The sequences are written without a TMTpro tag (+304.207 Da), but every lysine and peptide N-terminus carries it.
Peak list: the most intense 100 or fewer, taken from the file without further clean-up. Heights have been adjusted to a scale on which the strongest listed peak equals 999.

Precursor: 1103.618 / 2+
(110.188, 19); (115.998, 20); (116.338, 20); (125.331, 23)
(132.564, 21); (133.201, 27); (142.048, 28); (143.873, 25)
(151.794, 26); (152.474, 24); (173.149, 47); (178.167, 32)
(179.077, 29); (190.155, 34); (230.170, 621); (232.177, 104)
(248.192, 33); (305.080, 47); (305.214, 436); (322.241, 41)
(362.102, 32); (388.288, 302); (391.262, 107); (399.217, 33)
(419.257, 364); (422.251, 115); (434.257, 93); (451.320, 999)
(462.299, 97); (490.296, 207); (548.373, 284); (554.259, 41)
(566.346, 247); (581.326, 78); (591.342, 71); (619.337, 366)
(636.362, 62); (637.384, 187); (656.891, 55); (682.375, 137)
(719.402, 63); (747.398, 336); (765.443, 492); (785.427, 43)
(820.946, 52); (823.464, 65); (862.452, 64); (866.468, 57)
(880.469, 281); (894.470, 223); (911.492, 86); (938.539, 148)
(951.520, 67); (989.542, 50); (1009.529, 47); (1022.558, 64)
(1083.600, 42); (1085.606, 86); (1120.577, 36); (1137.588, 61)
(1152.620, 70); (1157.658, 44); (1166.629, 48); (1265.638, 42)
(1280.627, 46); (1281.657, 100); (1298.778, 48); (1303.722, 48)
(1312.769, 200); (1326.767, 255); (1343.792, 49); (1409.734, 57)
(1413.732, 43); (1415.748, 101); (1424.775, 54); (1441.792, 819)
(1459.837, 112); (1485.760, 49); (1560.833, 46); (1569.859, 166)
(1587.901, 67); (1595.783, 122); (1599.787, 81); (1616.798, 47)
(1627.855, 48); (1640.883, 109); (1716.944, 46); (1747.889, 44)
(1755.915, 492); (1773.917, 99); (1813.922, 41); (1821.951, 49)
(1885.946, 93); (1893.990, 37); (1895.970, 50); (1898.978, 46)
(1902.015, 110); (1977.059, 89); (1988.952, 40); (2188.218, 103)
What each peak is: [(451.320, "y1+"), (566.346, "y2+"), (637.384, "y3+"), (765.443, "y4+"), (880.469, "y5+"), (1312.769, "y6+"), (656.891, "y6++"), (1459.837, "y7+"), (1587.901, "y8+"), (1716.944, "y9+"), (419.257, "b1+"), (490.296, "b2+"), (619.337, "b3+"), (747.398, "b4+"), (894.470, "b5+"), (1326.767, "b6+"), (1441.792, "b7+"), (1569.859, "b8+"), (785.427, "b8++"), (1640.883, "b9+"), (820.946, "b9++"), (1755.915, "b10+"), (862.452, "y5-H2O+"), (1424.775, "b7-NH3+"), (391.262, "a1+"), (462.299, "a2+"), (591.342, "a3+"), (719.402, "a4+"), (866.468, "a5+"), (1298.778, "a6+"), (823.464, "int. QFKD"), (305.214, "tag ion")]
Putative peptide: NAEQFKDQADK (prob. 99%)
PTMs: only the fixed ones; Theoretical neutral mass: 2205.2211 Da; Intensity explained: 59%; Bond coverage: 10 of 10; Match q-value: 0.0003; From protein: Myosin-9 (Myh9, Q8VDD5); Protein positions: 1857-1867; Taxon: Mus musculus; Order not shown by the fragments: none

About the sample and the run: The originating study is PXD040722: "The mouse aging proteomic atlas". Sample origin: Mus musculus. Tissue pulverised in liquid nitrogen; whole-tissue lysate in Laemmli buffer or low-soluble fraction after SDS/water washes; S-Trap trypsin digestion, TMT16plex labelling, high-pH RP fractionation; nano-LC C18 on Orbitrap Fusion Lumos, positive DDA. Recorded for this sample: strain: C57BL/6J; genotype: wild type; mixed in run: ages 6, 15, 24 and 30 months. Proteins were digested with trypsin. Measured on Orbitrap Fusion Lumos.